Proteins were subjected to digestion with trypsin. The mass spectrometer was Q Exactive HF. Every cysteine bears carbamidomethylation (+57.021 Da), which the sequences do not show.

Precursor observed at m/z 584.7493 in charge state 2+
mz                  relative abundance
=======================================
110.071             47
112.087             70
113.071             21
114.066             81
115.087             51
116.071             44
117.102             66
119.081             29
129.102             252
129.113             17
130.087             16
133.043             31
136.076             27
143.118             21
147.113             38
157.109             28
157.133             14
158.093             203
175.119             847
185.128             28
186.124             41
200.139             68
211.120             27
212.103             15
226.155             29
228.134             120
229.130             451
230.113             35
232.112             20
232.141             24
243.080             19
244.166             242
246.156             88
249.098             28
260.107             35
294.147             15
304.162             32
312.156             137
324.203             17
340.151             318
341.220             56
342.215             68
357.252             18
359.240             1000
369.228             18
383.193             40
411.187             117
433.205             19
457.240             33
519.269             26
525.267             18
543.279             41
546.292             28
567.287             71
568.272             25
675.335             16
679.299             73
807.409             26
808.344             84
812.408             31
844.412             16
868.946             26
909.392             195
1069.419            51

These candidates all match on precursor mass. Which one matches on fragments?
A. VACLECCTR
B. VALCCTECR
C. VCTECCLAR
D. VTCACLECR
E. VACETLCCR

Choice C (VCTECCLAR).

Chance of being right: 0.99
Interpreted peaks: 112.087: imm R-17, 129.113: imm R, 133.043: imm C(cam), 157.109: y1-18, 157.133: internal-LA-28, 158.093: y1-17, 175.119: y1, 185.128: internal-LA, 229.130: y2-17, 232.112: a2, 246.156: y2, 260.107: b2, 340.151: y5^2, 342.215: y3-17, 359.240: y3, 519.269: y4, 679.299: y5, 808.344: y6, 909.392: y7, 1069.419: y8